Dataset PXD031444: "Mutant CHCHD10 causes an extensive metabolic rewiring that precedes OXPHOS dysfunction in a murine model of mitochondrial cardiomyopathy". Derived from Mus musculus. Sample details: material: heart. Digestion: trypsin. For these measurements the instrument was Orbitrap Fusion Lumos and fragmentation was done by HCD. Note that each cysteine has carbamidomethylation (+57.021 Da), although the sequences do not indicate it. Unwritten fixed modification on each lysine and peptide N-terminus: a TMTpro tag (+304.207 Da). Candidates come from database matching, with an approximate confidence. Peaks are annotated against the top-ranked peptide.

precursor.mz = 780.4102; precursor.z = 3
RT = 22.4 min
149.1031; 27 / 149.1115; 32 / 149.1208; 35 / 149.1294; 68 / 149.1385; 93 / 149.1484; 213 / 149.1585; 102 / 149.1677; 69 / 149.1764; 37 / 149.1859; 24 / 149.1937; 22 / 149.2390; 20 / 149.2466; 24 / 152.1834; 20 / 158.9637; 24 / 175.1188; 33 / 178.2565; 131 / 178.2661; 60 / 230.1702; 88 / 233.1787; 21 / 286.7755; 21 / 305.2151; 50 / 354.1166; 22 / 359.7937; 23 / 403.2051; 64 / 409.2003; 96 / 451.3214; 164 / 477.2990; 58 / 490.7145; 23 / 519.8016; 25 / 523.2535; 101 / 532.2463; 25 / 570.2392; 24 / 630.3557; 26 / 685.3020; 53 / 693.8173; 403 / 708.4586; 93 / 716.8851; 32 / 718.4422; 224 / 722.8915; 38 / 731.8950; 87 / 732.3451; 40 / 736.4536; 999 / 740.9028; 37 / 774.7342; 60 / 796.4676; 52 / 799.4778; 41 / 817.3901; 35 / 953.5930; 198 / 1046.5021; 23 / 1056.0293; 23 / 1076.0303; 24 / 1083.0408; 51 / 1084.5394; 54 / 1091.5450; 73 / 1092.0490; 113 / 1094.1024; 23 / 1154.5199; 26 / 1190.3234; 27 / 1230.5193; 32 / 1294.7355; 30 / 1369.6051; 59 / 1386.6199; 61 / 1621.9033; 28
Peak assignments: y1 +R 175.1188; y4 +GNG 403.2051; y5 +E 532.2463; y7 +RE 817.3901; y7^2+ 409.2003; y9^2+ +LD 523.2535; y12 +PED 1386.6199; y12^2+ 693.8173; b3 +TKD 953.5930; b3^2+ 477.2990; b14^2+ 1083.0408; y12-NH3 1369.6051; y12-NH3^2+ 685.3020; p-NH3^3+ 774.7342; internal PEDLD 570.2392; cleaved tag 305.2151
Assignment: TKDPEDLDREEGNGR
Reliability: 90%
Mods: only the fixed ones
Monoisotopic mass: 2338.2010 Da
Error: +3.3 ppm
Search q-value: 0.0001
Protein: Nexilin (Nexn, Q7TPW1)
Residues: 121-135
Protein's organism: Mus musculus